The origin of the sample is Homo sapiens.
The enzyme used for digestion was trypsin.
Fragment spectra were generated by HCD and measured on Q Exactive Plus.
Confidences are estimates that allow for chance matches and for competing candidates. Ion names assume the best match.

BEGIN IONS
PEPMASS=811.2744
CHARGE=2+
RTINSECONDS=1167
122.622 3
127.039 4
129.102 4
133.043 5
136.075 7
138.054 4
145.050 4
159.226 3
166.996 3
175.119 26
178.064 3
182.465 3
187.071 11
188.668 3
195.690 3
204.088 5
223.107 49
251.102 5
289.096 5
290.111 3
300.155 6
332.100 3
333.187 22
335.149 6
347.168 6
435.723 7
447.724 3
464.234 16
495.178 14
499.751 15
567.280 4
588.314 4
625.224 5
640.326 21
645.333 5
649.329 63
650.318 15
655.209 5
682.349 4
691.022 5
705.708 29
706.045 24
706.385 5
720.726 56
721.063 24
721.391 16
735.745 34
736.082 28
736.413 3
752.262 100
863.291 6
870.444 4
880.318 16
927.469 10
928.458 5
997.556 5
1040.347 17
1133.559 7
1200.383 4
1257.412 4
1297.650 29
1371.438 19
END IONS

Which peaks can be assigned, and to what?
ion	m/z
y5	752.262
a2	223.107
y1	175.119
y11	1371.438
y7	1040.347
y6	880.318
y3	495.178
immonium Y	136.075
y2	335.149
y6-NH3	863.291
immonium C(cam)	133.043
b2	251.102
y4	655.209
y8	1200.383
y9	1257.412
GGGC[+57.0215] internal	332.100
b3-H2O	290.111

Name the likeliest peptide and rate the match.
SYGGGC[+57.0215]C[+57.0215]QPC[+57.0215]C[+57.0215]C[+57.0215]R
Reliability: 99%